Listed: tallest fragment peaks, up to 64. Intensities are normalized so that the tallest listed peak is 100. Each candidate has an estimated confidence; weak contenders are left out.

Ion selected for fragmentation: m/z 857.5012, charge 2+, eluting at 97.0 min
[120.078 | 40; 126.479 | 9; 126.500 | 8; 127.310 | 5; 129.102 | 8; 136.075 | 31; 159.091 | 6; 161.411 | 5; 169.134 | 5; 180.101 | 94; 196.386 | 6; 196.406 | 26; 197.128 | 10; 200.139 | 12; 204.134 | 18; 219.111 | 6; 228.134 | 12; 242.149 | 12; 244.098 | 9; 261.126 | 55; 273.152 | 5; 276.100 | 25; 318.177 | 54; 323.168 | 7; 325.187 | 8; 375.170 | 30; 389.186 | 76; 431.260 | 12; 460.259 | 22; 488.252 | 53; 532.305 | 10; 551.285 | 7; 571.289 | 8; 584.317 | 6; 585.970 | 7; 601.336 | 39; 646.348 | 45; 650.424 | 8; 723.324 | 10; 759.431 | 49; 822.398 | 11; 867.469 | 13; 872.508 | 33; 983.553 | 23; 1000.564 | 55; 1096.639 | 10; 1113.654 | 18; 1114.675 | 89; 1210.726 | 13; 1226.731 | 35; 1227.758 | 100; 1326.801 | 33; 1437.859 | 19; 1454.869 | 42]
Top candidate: IM(+15.99)QVLLQLLNTINGK
Match probability: 99%
Modifications: oxidation on M2
Molecular formula: C76H136N20O22S
Calculated mass: 1712.9859 Da
Intensity explained: 55%
Protein's organism: Sordaria macrospora
Precursor neutral mass: 1712.988 Da
Residues whose order the peaks leave open: I1-M2, G14-K15
Annotated peaks:
129.10: y1-H2O
197.13: b2-CH4SO
200.14: internal-QV-CO
204.13: y2
228.13: internal-QV
242.15: internal-LQ
261.13: b2
276.10: internal-M(+15.99)Q
318.18: y3
325.19: b3-CH4SO
375.17: internal-M(+15.99)QV
389.19: b3
431.26: y4
460.26: a4
488.25: b4
532.31: y5
584.32: b5-NH3
601.34: b5
646.35: y6
650.42: b6-CH4SO
759.43: y7
872.51: y8
983.55: y9-NH3
1000.56: y9
1096.64: y10-NH3
1113.65: y10
1226.73: y11

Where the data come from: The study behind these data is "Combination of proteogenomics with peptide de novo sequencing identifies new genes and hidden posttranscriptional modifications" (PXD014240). Species: Sordaria macrospora. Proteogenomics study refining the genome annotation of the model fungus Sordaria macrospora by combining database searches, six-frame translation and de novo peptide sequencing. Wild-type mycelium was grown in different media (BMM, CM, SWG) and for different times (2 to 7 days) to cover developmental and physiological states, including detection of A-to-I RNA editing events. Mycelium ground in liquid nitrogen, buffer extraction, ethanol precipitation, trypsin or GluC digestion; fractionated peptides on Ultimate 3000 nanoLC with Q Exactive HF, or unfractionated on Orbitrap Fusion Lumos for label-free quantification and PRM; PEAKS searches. Conditions of this sample: strain: R19027 (wild type); genotype: wild type; genome: PRJNA391581; material: mycelium; time: 7 days; medium: BMM liquid medium; method: trypsin digestion, pH 8. Proteins were digested with trypsin.